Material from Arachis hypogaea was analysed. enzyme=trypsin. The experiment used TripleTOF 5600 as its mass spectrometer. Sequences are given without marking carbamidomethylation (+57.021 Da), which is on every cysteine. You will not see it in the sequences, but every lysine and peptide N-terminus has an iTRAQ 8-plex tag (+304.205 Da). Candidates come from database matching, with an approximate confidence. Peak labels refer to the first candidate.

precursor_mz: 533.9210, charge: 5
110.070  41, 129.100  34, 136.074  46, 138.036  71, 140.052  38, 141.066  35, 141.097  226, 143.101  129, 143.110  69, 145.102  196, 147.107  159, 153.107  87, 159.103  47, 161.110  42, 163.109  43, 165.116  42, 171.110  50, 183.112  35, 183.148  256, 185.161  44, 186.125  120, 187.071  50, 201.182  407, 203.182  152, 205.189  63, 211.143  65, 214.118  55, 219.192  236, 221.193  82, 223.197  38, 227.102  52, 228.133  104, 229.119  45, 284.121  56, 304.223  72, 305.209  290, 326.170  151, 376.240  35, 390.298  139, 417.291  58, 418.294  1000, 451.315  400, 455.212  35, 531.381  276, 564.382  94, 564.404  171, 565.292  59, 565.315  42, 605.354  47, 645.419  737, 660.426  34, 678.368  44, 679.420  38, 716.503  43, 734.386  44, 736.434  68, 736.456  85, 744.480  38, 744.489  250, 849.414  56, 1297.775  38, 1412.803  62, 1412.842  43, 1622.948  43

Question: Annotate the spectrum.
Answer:
451.315,y1
564.404,y2
679.420,y3
736.456,y4
1297.775,y6
1412.803,y7
1622.948,y9
418.294,b1
531.381,b2
645.419,b3
744.489,b4
390.298,a1
171.110,IG internal
183.148,PI-CO internal
186.125,NV-CO internal
187.071,GE internal
211.143,PI internal
214.118,NV internal
227.102,EP internal
228.133,IN internal
229.119,ID internal
284.121,GEP internal
326.170,PID internal
455.212,EPID internal
605.354,KGD internal
305.209,tag ion

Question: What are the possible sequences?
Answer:
- IINVIGEPIDEKGDLK | very strong, 99%

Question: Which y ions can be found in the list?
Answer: y1, y2, y3, y4, y6, y7 and y9.